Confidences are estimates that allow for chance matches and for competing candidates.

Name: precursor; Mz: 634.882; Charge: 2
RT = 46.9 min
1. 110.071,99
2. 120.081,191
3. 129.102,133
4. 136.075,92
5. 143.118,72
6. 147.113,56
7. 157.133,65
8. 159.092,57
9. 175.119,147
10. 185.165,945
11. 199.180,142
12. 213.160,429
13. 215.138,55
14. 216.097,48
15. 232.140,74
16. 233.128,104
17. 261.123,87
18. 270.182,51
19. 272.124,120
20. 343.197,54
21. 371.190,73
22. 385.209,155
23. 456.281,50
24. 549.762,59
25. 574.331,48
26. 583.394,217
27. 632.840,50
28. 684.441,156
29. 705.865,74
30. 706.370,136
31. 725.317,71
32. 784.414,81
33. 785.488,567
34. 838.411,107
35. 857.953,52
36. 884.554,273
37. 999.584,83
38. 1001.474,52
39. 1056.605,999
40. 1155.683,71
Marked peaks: 175.119 -> y1+, 185.165 -> a2+, 213.160 -> b2+, 270.182 -> b3+, 272.124 -> VGD internal, 371.190 -> VGDV internal, 385.209 -> b4+, 583.394 -> y5+, 684.441 -> y6+, 785.488 -> y7+, 884.554 -> y8+, 999.584 -> y9+, 1056.605 -> y10+, 1155.683 -> y11+
Likeliest peptide: IVGDVTTPLVVR
Reliability: almost certain
Modifications: none
Molecular formula: C57H101N15O17
Bonds covered: 8 of 11
Taxon: Frankia alni

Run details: Biological source: Frankia alni. The proteins had been digested by trypsin. Instrument of acquisition: Q Exactive HF.